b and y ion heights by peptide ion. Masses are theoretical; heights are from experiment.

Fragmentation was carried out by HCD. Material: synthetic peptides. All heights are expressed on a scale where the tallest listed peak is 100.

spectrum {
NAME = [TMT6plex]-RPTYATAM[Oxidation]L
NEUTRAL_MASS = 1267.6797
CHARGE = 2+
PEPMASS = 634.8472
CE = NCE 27
ProductMz & Rel. Int. & ion \\
132.1019 & 2.0 & y1 \\
279.1373 & 24.0 & y2 \\
350.1744 & 7.0 & y3 \\
374.2212 & 2.0 & b4^2+ \\
386.2713 & 11.0 & b1 \\
409.7397 & 3.0 & b5^2+ \\
451.2221 & 3.0 & y4 \\
460.2636 & 7.0 & b6^2+ \\
495.7821 & 25.0 & b7^2+ \\
569.2999 & 100.0 & b8^2+ \\
747.4351 & 3.0 & b4 \\
818.4722 & 5.0 & b5 \\
883.4230 & 3.0 & y8 \\
919.5199 & 5.0 & b6 \\
990.5570 & 12.0 & b7 \\
1137.5924 & 1.0 & b8 \\
}

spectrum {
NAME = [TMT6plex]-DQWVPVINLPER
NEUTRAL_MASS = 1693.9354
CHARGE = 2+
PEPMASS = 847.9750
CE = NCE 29
ProductMz & Rel. Int. & ion \\
175.1190 & 29.0 & y1 \\
345.1971 & 48.0 & b1 \\
401.2143 & 15.0 & y3 \\
473.2557 & 35.0 & b2 \\
514.2984 & 4.0 & y4 \\
628.3413 & 8.0 & y5 \\
659.3350 & 56.0 & b3 \\
741.4254 & 7.0 & y6 \\
758.4034 & 100.0 & b4 \\
855.4562 & 4.0 & b5 \\
937.5466 & 96.0 & y8 \\
954.5247 & 12.0 & b6 \\
1036.6150 & 20.0 & y9 \\
1067.6086 & 7.0 & b7 \\
1181.6516 & 7.0 & b8 \\
1222.6942 & 13.0 & y10 \\
1294.7357 & 9.0 & b9 \\
1350.7528 & 13.0 & y11 \\
1520.8311 & 4.0 & b11 \\
}

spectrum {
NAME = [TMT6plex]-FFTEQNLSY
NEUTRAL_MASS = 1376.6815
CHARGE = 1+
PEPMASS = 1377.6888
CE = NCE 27
ProductMz & Rel. Int. & ion \\
377.2386 & 15.0 & b1 \\
524.3070 & 20.0 & b2 \\
625.3547 & 21.0 & b3 \\
754.3973 & 50.0 & b4 \\
882.4559 & 52.0 & b5 \\
996.4988 & 84.0 & b6 \\
1001.4575 & 3.0 & y8 \\
1109.5829 & 100.0 & b7 \\
1196.6149 & 62.0 & b8 \\
}

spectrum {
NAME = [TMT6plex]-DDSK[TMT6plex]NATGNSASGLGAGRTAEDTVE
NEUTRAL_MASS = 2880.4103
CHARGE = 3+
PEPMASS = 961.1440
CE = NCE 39
ProductMz & Rel. Int. & ion \\
148.0604 & 18.0 & y1 \\
247.1288 & 10.0 & y2 \\
345.1971 & 49.0 & b1 \\
452.7607 & 15.0 & b4^2+ \\
460.2241 & 100.0 & b2 \\
509.7821 & 47.0 & b5^2+ \\
545.3007 & 31.0 & b6^2+ \\
547.2561 & 13.0 & b3 \\
595.8245 & 22.0 & b7^2+ \\
624.3353 & 25.0 & b8^2+ \\
681.3567 & 56.0 & b9^2+ \\
724.8727 & 37.0 & b10^2+ \\
760.3913 & 17.0 & b11^2+ \\
803.9073 & 14.0 & b12^2+ \\
832.4180 & 29.0 & b13^2+ \\
888.9600 & 8.0 & b14^2+ \\
917.4708 & 17.0 & b15^2+ \\
952.9893 & 7.0 & b16^2+ \\
977.4534 & 8.0 & y9 \\
981.5001 & 6.0 & b17^2+ \\
1048.4906 & 5.0 & y10 \\
1089.5941 & 6.0 & b6 \\
1105.5120 & 17.0 & y11 \\
1211.6040 & 5.0 & y23^2+ \\
1218.5961 & 5.0 & y12 \\
1267.6278 & 5.0 & b22^2+ \\
1269.1174 & 5.0 & y24^2+ \\
1275.6176 & 12.0 & y13 \\
1362.6495 & 20.0 & y14 \\
1433.6866 & 7.0 & y15 \\
1520.7188 & 8.0 & y16 \\
1691.7831 & 4.0 & y18 \\
1792.8308 & 3.0 & y19 \\
}

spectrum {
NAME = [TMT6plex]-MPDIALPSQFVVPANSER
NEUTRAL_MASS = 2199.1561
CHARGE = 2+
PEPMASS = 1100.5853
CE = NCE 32
ProductMz & Rel. Int. & ion \\
175.1190 & 13.0 & y1 \\
304.1616 & 1.0 & y2 \\
361.2107 & 100.0 & b1 \\
391.1936 & 3.0 & y3 \\
458.2635 & 3.0 & b2 \\
505.2365 & 2.0 & y4 \\
573.2904 & 70.0 & b3 \\
576.2736 & 2.0 & y5 \\
665.8411 & 3.0 & y12^2+ \\
673.3264 & 44.0 & y6 \\
686.3745 & 23.0 & b4 \\
722.3832 & 1.0 & y13^2+ \\
757.4116 & 44.0 & b5 \\
772.3948 & 11.0 & y7 \\
870.4957 & 64.0 & b6 \\
920.4836 & 5.0 & y17^2+ \\
967.5484 & 1.0 & b7 \\
1018.5316 & 6.0 & y9 \\
1054.5804 & 2.0 & b8 \\
1146.5902 & 2.0 & y10 \\
1182.6390 & 3.0 & b9 \\
1233.6222 & 3.0 & y11 \\
1329.7074 & 3.0 & b10 \\
1330.6750 & 55.0 & y12 \\
1428.7759 & 4.0 & b11 \\
1443.7590 & 8.0 & y13 \\
1514.7961 & 8.0 & y14 \\
1527.8442 & 7.0 & b12 \\
1627.8802 & 10.0 & y15 \\
1839.9600 & 11.0 & y17 \\
}

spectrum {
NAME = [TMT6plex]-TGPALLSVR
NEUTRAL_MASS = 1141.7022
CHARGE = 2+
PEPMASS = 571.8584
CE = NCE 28
ProductMz & Rel. Int. & ion \\
175.1190 & 100.0 & y1 \\
274.1874 & 7.0 & y2 \\
331.2179 & 47.0 & b1 \\
361.2194 & 7.0 & y3 \\
388.2393 & 26.0 & b2 \\
474.3035 & 4.0 & y4 \\
556.3292 & 27.0 & b4 \\
587.3875 & 4.0 & y5 \\
669.4133 & 40.0 & b5 \\
755.4774 & 15.0 & y7 \\
782.4974 & 26.0 & b6 \\
812.4988 & 31.0 & y8 \\
869.5294 & 22.0 & b7 \\
968.5978 & 16.0 & b8 \\
}

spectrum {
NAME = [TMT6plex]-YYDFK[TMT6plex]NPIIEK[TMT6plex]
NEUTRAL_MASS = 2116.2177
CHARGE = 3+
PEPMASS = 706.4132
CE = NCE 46
ProductMz & Rel. Int. & ion \\
366.2469 & 5.0 & y4^2+ \\
376.2757 & 50.0 & y1 \\
393.2336 & 49.0 & b1 \\
505.3183 & 43.0 & y2 \\
556.2969 & 18.0 & b2 \\
588.3287 & 12.0 & b5^2+ \\
618.4024 & 37.0 & y3 \\
645.3502 & 33.0 & b6^2+ \\
671.3238 & 100.0 & b3 \\
693.8765 & 8.0 & b7^2+ \\
723.9579 & 2.0 & y8^2+ \\
731.4865 & 7.0 & y4 \\
750.4186 & 3.0 & b8^2+ \\
818.3922 & 15.0 & b4 \\
828.5392 & 28.0 & y5 \\
942.5822 & 6.0 & y6 \\
1175.6501 & 2.0 & b5 \\
1289.6930 & 3.0 & b6 \\
}

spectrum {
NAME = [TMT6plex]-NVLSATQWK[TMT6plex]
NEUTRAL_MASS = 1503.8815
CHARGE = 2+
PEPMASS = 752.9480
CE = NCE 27
ProductMz & Rel. Int. & ion \\
344.2131 & 66.7 & b1 \\
376.2757 & 66.7 & y1 \\
443.2816 & 100.0 & b2 \\
556.3656 & 66.7 & b3 \\
562.3550 & 33.3 & y2 \\
949.5305 & 33.3 & y6 \\
1062.6145 & 33.3 & y7 \\
}

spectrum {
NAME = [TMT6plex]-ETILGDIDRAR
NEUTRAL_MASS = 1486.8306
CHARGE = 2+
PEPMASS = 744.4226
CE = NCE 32
ProductMz & Rel. Int. & ion \\
175.1190 & 27.0 & y1 \\
246.1561 & 17.0 & y2 \\
359.2128 & 27.0 & b1 \\
402.2572 & 63.0 & y3 \\
460.2605 & 20.0 & b2 \\
565.3198 & 13.0 & y10^2+ \\
573.3445 & 31.0 & b3 \\
621.8482 & 12.0 & b9^2+ \\
630.3682 & 46.0 & y5 \\
657.3668 & 37.0 & b10^2+ \\
686.4286 & 28.0 & b4 \\
743.4501 & 10.0 & b5 \\
745.3951 & 7.0 & y6 \\
802.4166 & 12.0 & y7 \\
858.4770 & 100.0 & b6 \\
915.5007 & 9.0 & y8 \\
971.5611 & 10.0 & b7 \\
1028.5847 & 7.0 & y9 \\
1086.5880 & 84.0 & b8 \\
1129.6324 & 10.0 & y10 \\
1313.7262 & 20.0 & b10 \\
}

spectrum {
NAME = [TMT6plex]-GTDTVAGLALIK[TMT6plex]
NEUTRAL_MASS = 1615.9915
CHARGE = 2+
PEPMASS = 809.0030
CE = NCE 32
ProductMz & Rel. Int. & ion \\
287.1917 & 8.0 & b1 \\
376.2757 & 82.0 & y1 \\
388.2393 & 9.0 & b2 \\
489.3598 & 37.0 & y2 \\
503.2663 & 100.0 & b3 \\
602.4438 & 29.0 & y3 \\
604.3140 & 24.0 & b4 \\
673.4810 & 34.0 & y4 \\
703.3824 & 42.0 & b5 \\
774.4195 & 37.0 & b6 \\
786.5651 & 9.0 & y5 \\
831.4410 & 28.0 & b7 \\
843.5865 & 40.0 & y6 \\
914.6236 & 44.0 & y7 \\
944.5250 & 33.0 & b8 \\
1013.6920 & 13.0 & y8 \\
1015.5621 & 40.0 & b9 \\
1114.7397 & 54.0 & y9 \\
1128.6462 & 40.0 & b10 \\
1229.7666 & 6.0 & y10 \\
1241.7302 & 29.0 & b11 \\
1330.8143 & 6.0 & y11 \\
}

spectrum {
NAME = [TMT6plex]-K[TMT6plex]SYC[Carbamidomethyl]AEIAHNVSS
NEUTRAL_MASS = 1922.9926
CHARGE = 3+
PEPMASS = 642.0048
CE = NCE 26
ProductMz & Rel. Int. & ion \\
193.0819 & 11.1 & y2 \\
543.2521 & 11.1 & y5 \\
599.3206 & 38.9 & b6^2+ \\
655.8625 & 38.9 & b7^2+ \\
691.3812 & 100.0 & b8^2+ \\
759.9106 & 22.2 & b9^2+ \\
}

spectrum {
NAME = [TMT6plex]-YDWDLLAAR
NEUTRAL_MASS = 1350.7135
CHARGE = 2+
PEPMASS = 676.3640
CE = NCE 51
ProductMz & Rel. Int. & ion \\
175.1190 & 96.0 & y1 \\
246.1561 & 15.0 & y2 \\
317.1932 & 9.0 & y3 \\
393.2336 & 20.0 & b1 \\
430.2773 & 7.0 & y4 \\
508.2605 & 78.0 & b2 \\
543.3613 & 26.0 & y5 \\
694.3398 & 11.0 & b3 \\
809.3668 & 100.0 & b4 \\
844.4676 & 5.0 & y7 \\
922.4508 & 4.0 & b5 \\
}

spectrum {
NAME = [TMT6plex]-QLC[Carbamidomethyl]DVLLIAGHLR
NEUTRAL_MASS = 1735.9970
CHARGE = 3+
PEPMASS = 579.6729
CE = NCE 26
ProductMz & Rel. Int. & ion \\
175.1190 & 5.0 & y1 \\
213.1346 & 2.0 & y3^2+ \\
241.6453 & 3.0 & y4^2+ \\
277.1639 & 9.0 & y5^2+ \\
288.2030 & 4.0 & y2 \\
333.7059 & 23.0 & y6^2+ \\
358.2288 & 3.0 & b1 \\
390.2480 & 22.0 & y7^2+ \\
425.2619 & 8.0 & y3 \\
446.7900 & 13.0 & y8^2+ \\
471.3128 & 9.0 & b2 \\
482.2834 & 63.0 & y4 \\
496.3242 & 3.0 & y9^2+ \\
553.3205 & 100.0 & y5 \\
631.3435 & 5.0 & b3 \\
666.4045 & 89.0 & y6 \\
725.4079 & 3.0 & b11^2+ \\
746.3704 & 50.0 & b4 \\
779.4886 & 57.0 & y7 \\
781.9500 & 3.0 & b12^2+ \\
845.4388 & 75.0 & b5 \\
892.5727 & 20.0 & y8 \\
958.5229 & 62.0 & b6 \\
991.6411 & 1.0 & y9 \\
1071.6069 & 29.0 & b7 \\
1184.6910 & 2.0 & b8 \\
}

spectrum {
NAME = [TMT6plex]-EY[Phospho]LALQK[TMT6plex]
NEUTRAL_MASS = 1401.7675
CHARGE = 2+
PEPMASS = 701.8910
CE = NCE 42
ProductMz & Rel. Int. & ion \\
359.2128 & 79.0 & b1 \\
376.2757 & 100.0 & y1 \\
504.3343 & 53.0 & y2 \\
602.2424 & 53.0 & b2 \\
617.4184 & 38.0 & y3 \\
688.4555 & 32.0 & y4 \\
715.3265 & 48.0 & b3 \\
786.3636 & 71.0 & b4 \\
801.5396 & 15.0 & y5 \\
899.4477 & 31.0 & b5 \\
1027.5062 & 12.0 & b6 \\
1044.5692 & 9.0 & y6 \\
}